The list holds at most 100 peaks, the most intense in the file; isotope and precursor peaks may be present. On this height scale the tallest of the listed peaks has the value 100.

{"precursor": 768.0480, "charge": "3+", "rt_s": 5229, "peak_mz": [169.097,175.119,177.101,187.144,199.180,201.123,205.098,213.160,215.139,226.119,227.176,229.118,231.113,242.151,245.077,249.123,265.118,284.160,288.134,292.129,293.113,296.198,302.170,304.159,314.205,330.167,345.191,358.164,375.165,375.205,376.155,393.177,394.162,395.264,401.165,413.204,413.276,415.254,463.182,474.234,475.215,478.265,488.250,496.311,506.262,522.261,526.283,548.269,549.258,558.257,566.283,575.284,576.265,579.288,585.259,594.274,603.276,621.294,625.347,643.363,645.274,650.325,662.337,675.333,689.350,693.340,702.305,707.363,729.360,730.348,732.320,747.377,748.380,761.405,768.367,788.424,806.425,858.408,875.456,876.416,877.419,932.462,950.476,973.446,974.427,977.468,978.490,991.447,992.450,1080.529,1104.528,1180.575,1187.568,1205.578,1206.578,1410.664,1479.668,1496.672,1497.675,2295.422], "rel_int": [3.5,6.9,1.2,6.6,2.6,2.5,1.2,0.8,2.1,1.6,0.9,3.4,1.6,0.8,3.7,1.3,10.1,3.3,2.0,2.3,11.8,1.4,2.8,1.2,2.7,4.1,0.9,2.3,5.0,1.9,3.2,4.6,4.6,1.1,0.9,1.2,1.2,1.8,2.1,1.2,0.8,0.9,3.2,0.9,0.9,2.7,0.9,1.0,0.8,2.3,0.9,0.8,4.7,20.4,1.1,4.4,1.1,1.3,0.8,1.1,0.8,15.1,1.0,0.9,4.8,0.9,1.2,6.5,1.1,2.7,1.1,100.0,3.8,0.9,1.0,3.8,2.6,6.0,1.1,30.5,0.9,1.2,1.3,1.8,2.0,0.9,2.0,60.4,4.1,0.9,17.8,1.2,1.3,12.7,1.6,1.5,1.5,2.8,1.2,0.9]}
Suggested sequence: YETSLLVSGFTIDEPAGFAER, probability 0.99
Modified residues: none; Error: +2.5 ppm; Share of listed intensity explained: 90%; Protein: Histidine kinase/HSP90-like ATPase domain-containing protein (SMACR_04445, A0A8S8ZWW4); Measured neutral mass: 2301.122 Da
Ions assigned:
- 169.097: internal-PA
- 175.119: y1
- 177.101: internal-GF-CO
- 187.144: internal-TI-CO
- 199.180: internal-LL-CO
- 201.123: internal-SL
- 205.098: internal-GF
- 213.160: internal-LV
- 215.139: internal-TI
- 226.119: internal-PAG
- 227.176: internal-LL
- 229.118: internal-ID
- 231.113: internal-FT-H2O
- 245.077: internal-DE
- 249.123: internal-FT
- 265.118: a2
- 284.160: internal-TSL-H2O
- 292.129: internal-SGF
- 293.113: b2
- 296.198: internal-SLL-H2O
- 302.170: internal-TSL
- 304.159: y2
- 314.205: internal-SLL
- 330.167: internal-TID
- 375.205: y3
- 376.155: b3-H2O
- 393.177: internal-SGFT
- 394.162: b3
- 413.276: internal-SLLV
- 415.254: internal-TSLL
- 463.182: b4-H2O
- 522.261: y4
- 566.283: a5
- 576.265: b5-H2O
- 579.288: y5
- 594.274: b5
- 650.325: y6
- 689.350: b6-H2O
- 707.363: b6
- 729.360: y7-H2O
- 730.348: y7-NH3
- 747.377: y7
- 748.380: y7 13C
- 788.424: b7-H2O
- 806.425: b7
- 858.408: y8-H2O
- 875.456: b8-H2O
- 876.416: y8
- 877.419: y8 13C
- 932.462: b9-H2O
- 950.476: b9
- 973.446: y9-H2O
- 974.427: y9-NH3
- 991.447: y9
- 992.450: y9 13C
- 1104.528: y10
- 1180.575: b11-H2O
- 1187.568: y11-H2O
- 1205.578: y11
- 1206.578: y11 13C
- 1479.668: y14-NH3
- 1496.672: y14
- 1497.675: y14 13C

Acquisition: Species of origin: Sordaria macrospora. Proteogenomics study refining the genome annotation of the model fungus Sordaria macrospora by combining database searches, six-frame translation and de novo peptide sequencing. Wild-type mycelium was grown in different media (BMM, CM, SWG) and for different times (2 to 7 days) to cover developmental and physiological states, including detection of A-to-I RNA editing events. Conditions of this sample: strain: R19027 (wild type); genotype: wild type; genome: PRJNA391581; material: mycelium; time: 7 days; medium: BMM liquid medium; method: trypsin digestion, pH 8. For digestion, trypsin was used.